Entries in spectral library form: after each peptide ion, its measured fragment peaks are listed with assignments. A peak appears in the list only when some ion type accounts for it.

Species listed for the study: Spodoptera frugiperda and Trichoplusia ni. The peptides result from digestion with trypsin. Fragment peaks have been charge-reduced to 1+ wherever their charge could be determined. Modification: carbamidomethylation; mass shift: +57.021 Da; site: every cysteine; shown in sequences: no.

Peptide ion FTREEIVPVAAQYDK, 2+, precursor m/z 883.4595
129.103 4 y1-H2O
130.087 3 y1-NH3
136.076 3 Y immonium
147.113 6 y1
169.134 2 int(VP-CO)
197.129 2 int(VP)
200.104 2 int(AQ)
244.130 1 y2-H2O
262.140 11 y2
268.166 5 int(PVA)
271.140 2 int(AAQ)
339.203 3 int(PVAA)
405.223 1 b3
425.204 14 y3
467.262 3 int(PVAAQ)
517.239 1 b4-NH3
535.253 2 y4-H2O
553.263 6 y4
624.300 8 y5
646.279 1 b5-NH3
663.309 6 b5
695.337 8 y6
748.403 1 a6
759.374 2 b6-NH3
776.396 12 b6
847.469 12 a7
858.444 1 b7-NH3
873.454 1 y8-H2O
875.463 48 b7
891.459 21 y8
972.516 10 b8
990.530 3 y9
1043.587 11 a9
1071.586 15 b9
1103.612 1 y10
1114.625 9 a10
1142.623 21 b10
1185.664 13 a11
1213.660 23 b11
1313.726 12 a12
1341.717 21 b12
1476.785 9 a13
1504.783 5 b13
1619.811 13 b14
1765.916 100 p
Probability correct: 99%

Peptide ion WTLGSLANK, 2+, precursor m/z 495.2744
129.103 16 y1-H2O
130.087 2 y1-NH3
147.113 11 y1
159.092 85 W immonium
187.145 4 int(TL-CO)
215.139 2 int(TL)
244.130 4 y2-NH3
258.146 6 y5-NH3^2+
260.139 20 a2
261.157 30 y2
270.124 17 b2-H2O
288.135 20 b2
329.184 6 int(GSLA)
332.193 23 y3
383.209 5 b3-H2O
445.277 14 y4
532.308 8 y5
589.332 72 y6
702.416 100 y7
785.459 4 y8-H2O
786.432 2 y8-NH3
803.463 66 y8
Probability correct: 99%